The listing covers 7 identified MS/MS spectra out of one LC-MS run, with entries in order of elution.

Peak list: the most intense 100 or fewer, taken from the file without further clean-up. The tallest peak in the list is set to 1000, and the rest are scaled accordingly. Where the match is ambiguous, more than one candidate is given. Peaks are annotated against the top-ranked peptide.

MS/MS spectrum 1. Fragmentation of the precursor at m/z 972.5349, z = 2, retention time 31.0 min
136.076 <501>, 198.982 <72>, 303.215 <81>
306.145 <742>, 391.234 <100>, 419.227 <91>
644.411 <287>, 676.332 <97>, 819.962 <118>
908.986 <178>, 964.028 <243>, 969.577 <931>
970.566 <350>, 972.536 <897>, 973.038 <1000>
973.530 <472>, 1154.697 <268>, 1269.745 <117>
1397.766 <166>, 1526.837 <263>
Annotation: 136.076 (immonium Y); 303.215 (y2); 306.145 (b3); 391.234 (a4); 419.227 (b4); 644.411 (y5); 676.332 (b6); 819.962 (y14 2+); 964.028 (precursor-NH3 2+); 969.577 (y8); 972.536 (precursor 2+); 973.038 (precursor 2+ isotope); 1154.697 (y10); 1397.766 (y12)
Match: AAYLQENGKPLDEVLRK, 0.99
Modified residues: none
Theoretical neutral mass: 1943.0476 Da
Precursor mass error: +3.9 ppm
Cleavages seen: 8 of 16
Precursor neutral mass: 1943.055 Da
Residues whose order the peaks leave open: A1-Y3, G8-K9, P10-D12, E13-L15, R16-K17

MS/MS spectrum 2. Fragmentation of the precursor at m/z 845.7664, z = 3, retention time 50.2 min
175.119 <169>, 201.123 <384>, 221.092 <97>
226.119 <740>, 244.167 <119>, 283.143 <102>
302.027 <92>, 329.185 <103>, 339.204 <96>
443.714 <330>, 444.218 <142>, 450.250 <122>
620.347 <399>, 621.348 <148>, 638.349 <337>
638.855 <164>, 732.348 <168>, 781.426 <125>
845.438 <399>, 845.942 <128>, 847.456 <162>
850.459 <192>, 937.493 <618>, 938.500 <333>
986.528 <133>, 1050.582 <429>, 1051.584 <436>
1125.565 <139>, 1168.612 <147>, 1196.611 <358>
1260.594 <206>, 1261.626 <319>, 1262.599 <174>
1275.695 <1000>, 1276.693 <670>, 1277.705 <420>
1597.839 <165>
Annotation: 175.119 (y1); 201.123 (int(TV)); 226.119 (int(PQ)); 329.185 (int(QLS)); 339.204 (int(PQL)); 443.714 (b8-H2O 2+); 444.218 (b8-H2O 2+ isotope); 450.250 (y3); 620.347 (y5); 621.348 (y5 isotope); 638.349 (y11 2+); 638.855 (y11 2+ isotope); 732.348 (b6); 850.459 (y7); 937.493 (y8); 938.500 (y8 isotope); 1050.582 (y9); 1051.584 (y9 isotope); 1125.565 (b11-CH4SO); 1196.611 (b12-CH4SO); 1260.594 (b12); 1275.695 (y11); 1276.693 (y11 isotope); 1277.705 (y11 2nd isotope)
Match: TRM[Oxidation]QAQATVEGAPQLSMVGLFQR, 0.90
Modified residues: oxidation on M3
Theoretical neutral mass: 2534.2734 Da
Precursor mass error: +1.6 ppm
Cleavages seen: 8 of 22
Precursor neutral mass: 2534.277 Da
Residues whose order the peaks leave open: T1-Q6, A7-A12, P13-Q14, M17-V18, G19-L20, F21-Q22

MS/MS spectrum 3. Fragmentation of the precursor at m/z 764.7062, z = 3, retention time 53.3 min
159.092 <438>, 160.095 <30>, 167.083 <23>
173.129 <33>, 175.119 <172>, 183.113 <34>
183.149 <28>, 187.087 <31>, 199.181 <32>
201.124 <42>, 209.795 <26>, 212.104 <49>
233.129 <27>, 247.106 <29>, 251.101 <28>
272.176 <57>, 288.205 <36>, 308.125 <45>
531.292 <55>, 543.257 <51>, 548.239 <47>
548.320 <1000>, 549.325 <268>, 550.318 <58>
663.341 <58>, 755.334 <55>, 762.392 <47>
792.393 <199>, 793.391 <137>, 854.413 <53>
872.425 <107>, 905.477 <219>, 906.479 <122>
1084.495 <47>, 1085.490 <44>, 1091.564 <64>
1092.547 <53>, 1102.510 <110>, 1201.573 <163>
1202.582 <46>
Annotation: 159.092 (immonium W); 160.095 (immonium W isotope); 173.129 (int(TV-CO)); 175.119 (y1); 183.113 (int(TV-H2O)); 201.124 (int(TV)); 288.205 (y2); 531.292 (y4-NH3); 543.257 (b4); 548.320 (y4); 549.325 (y4 isotope); 663.341 (y5); 755.334 (b6-H2O); 792.393 (y6); 793.391 (y6 isotope); 854.413 (b7-H2O); 872.425 (b7); 905.477 (y7); 906.479 (y7 isotope); 1084.495 (b9-H2O); 1085.490 (b9-H2O isotope); 1091.564 (y8); 1102.510 (b9); 1201.573 (b10); 1202.582 (b10 isotope)
Match: EYLHETVTEVWIEDPYIR, 0.90
Modified residues: none
Theoretical neutral mass: 2291.1110 Da
Precursor mass error: -6.2 ppm
Cleavages seen: 10 of 17
Precursor neutral mass: 2291.097 Da
Residues whose order the peaks leave open: E1-H4, E5-V7, T8-E9, P15-Y16

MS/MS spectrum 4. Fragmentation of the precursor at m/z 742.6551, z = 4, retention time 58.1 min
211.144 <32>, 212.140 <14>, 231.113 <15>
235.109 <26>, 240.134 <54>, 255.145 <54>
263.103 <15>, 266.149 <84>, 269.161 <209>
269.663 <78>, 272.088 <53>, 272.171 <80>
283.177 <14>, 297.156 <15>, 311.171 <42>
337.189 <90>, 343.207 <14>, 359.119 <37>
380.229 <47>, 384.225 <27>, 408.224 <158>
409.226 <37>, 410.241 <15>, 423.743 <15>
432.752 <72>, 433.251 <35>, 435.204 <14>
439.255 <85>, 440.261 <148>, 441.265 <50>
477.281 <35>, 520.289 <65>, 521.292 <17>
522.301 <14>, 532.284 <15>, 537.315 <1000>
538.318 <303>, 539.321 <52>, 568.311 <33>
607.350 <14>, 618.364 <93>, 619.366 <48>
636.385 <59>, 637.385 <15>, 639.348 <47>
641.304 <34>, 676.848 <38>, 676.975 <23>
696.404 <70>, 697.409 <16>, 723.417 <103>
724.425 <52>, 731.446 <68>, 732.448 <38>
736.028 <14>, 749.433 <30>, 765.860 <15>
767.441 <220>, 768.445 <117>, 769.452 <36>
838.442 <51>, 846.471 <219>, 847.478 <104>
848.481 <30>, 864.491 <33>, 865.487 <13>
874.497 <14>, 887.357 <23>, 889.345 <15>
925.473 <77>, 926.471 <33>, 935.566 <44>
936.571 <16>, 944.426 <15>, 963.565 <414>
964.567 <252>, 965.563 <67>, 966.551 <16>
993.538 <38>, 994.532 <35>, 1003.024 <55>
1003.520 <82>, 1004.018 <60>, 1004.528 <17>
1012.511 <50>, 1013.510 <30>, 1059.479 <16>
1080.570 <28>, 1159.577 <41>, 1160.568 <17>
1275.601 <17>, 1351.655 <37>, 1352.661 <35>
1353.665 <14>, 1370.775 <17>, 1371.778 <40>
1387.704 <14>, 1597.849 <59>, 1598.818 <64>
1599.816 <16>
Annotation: 211.144 (int(PL)); 235.109 (int(FS)); 240.134 (int(PAA)); 255.145 (y2-NH3); 263.103 (int(DF)); 266.149 (int(PPA)); 269.161 (y5 2+); 269.663 (y5 2+ isotope); 272.171 (y2); 297.156 (int(PAAG)); 311.171 (int(PAAA)); 337.189 (int(PPAA)); 343.207 (y3); 384.225 (b9 2+); 408.224 (b5-NH3); 409.226 (b5-NH3 isotope); 410.241 (int(PAAGL)); 423.743 (b10-H2O 2+); 432.752 (b10 2+); 433.251 (b10 2+ isotope); 439.255 (int(PLLD)); 440.261 (y4); 441.265 (y4 isotope); 520.289 (y5-NH3); 521.292 (y5-NH3 isotope); 537.315 (y5); 538.318 (y5 isotope); 539.321 (y5 2nd isotope); 607.350 (b7-H2O); 636.385 (y6); 637.385 (y6 isotope); 696.404 (b8); 697.409 (b8 isotope); 723.417 (y7); 724.425 (y7 isotope); 749.433 (b9-H2O); 767.441 (b9); 768.445 (b9 isotope); 769.452 (b9 2nd isotope); 838.442 (y8); 864.491 (b10); 865.487 (b10 isotope); 925.473 (y9); 926.471 (y9 isotope); 935.566 (a11); 936.571 (a11 isotope); 963.565 (b11); 964.567 (b11 isotope); 965.563 (b11 2nd isotope); 1003.024 (y20 2+); 1003.520 (y20 2+ isotope); 1004.018 (y20 2+ 2nd isotope); 1004.528 (y20 2+ 3rd isotope); 1012.511 (y10); 1013.510 (y10 isotope); 1159.577 (y11); 1370.775 (b16)
Match: KPAAGLSAAPVPPAAAPLLDFSSDSVPPAPR, 0.99
Modified residues: none
Theoretical neutral mass: 2966.5866 Da
Precursor mass error: +1.6 ppm
Cleavages seen: 15 of 30
Precursor neutral mass: 2966.591 Da
Residues whose order the peaks leave open: K1-A8, P12-A16, P17-D20, P30-R31

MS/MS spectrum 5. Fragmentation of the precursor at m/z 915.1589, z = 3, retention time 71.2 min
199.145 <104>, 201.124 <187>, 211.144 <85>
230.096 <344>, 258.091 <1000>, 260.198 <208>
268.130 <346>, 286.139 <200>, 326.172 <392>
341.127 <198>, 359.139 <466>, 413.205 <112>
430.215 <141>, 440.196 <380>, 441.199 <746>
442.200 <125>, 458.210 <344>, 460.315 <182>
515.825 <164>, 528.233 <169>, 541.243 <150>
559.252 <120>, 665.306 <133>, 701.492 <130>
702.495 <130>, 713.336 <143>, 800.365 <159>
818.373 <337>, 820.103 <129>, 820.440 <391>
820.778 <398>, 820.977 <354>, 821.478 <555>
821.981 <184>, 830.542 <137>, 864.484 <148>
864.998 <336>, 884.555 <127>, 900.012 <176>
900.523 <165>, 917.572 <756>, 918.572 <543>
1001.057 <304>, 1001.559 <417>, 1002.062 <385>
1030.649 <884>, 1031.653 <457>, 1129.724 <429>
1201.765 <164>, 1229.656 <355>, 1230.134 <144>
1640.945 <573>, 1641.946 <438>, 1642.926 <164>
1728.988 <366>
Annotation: 260.198 (y2); 268.130 (b3-H2O); 286.139 (b3); 326.172 (int(EVP)); 341.127 (int(PC[Carbamidomethyl]T-H2O)); 359.139 (int(PC[Carbamidomethyl]T)); 413.205 (int(SPLD)); 441.199 (int(PLDD)); 442.200 (int(PLDD) isotope); 458.210 (int(VPC[Carbamidomethyl]T)); 460.315 (y4); 515.825 (y9 2+); 559.252 (int(PC[Carbamidomethyl]TVT)); 701.492 (y6); 820.103 (y23 3+); 820.977 (y15 2+); 821.478 (y15 2+ isotope); 821.981 (y15 2+ 2nd isotope); 830.542 (y7); 864.484 (y16 2+); 900.012 (y17 2+); 917.572 (y8); 918.572 (y8 isotope); 1001.057 (y19 2+); 1001.559 (y19 2+ isotope); 1002.062 (y19 2+ 2nd isotope); 1030.649 (y9); 1031.653 (y9 isotope); 1129.724 (y10); 1229.656 (y23 2+); 1640.945 (y15); 1641.946 (y15 isotope)
Match: GEVPC[Carbamidomethyl]TVTTASPLDDAVLSELKTVLK, 0.90
Modified residues: carbamidomethylation on C5
Theoretical neutral mass: 2742.4361 Da
Precursor mass error: +6.8 ppm
Cleavages seen: 12 of 25
Precursor neutral mass: 2742.455 Da
Residues whose order the peaks leave open: G1-V3, P4-V7, P12-A16, L21-K22, T23-V24, L25-K26

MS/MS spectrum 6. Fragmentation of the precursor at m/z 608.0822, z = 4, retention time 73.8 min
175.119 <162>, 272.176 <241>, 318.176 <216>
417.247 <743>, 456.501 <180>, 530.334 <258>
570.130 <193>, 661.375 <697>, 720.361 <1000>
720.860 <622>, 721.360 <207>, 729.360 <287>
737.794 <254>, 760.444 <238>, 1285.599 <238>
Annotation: 272.176 (a2); 318.176 (y3); 417.247 (y4); 530.334 (y5); 661.375 (y6); 720.361 (b12-H2O 2+); 720.860 (b12-H2O 2+ isotope); 721.360 (b12-H2O 2+ 2nd isotope); 729.360 (b12 2+); 760.444 (y7)
Match: WLKELYDHAEATIVVMLVGNK, 0.90
Modified residues: none
Theoretical neutral mass: 2428.2825 Da
Precursor mass error: +7.1 ppm
Cleavages seen: 6 of 20
Precursor neutral mass: 2428.300 Da
Residues whose order the peaks leave open: W1-T12, I13-V14, G19-K21

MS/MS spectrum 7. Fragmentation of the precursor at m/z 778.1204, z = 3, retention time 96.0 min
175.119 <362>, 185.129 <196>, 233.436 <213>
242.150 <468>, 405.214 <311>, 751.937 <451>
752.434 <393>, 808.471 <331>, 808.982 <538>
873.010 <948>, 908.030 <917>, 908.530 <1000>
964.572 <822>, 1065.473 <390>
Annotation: 175.119 (y1); 185.129 (int(LA)); 242.150 (b2); 405.214 (b3); 751.937 (y14 2+); 752.434 (y14 2+ isotope); 808.471 (y15 2+); 908.030 (y17 2+); 908.530 (y17 2+ isotope); 964.572 (y18 2+)
Match: [Acetyl]-AKYLAQIIVMGVQVVGRAFAR, 0.90
Modified residues: acetylation on the N-terminus
Theoretical neutral mass: 2331.3249 Da
Precursor mass error: +6.2 ppm
Cleavages seen: 6 of 20
Precursor neutral mass: 2331.339 Da
Residues whose order the peaks leave open: A1-K2, A5-Q6, I8-A20

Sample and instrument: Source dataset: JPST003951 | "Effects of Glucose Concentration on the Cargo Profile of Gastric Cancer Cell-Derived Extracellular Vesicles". Taxon: Mus musculus. The study asks how glucose availability shapes the cargo of extracellular vesicles released by gastric cancer cells. GAN-KP mouse gastric cancer cells were cultured in normal glucose, high glucose or long-term high glucose (a model of chronic diabetes), and EVs from the conditioned media were profiled by proteomics and transcriptomics. EVs isolated from conditioned media of GAN-KP cells; proteins analysed by LC-MS/MS on a Q Exactive and searched against SwissProt Mus musculus. Sample details: strain: GAN-KP gastric cancer cells; material: extracellular vesicles from conditioned medium. Peptides were generated by digestion with trypsin. The instrument in this experiment was Q Exactive.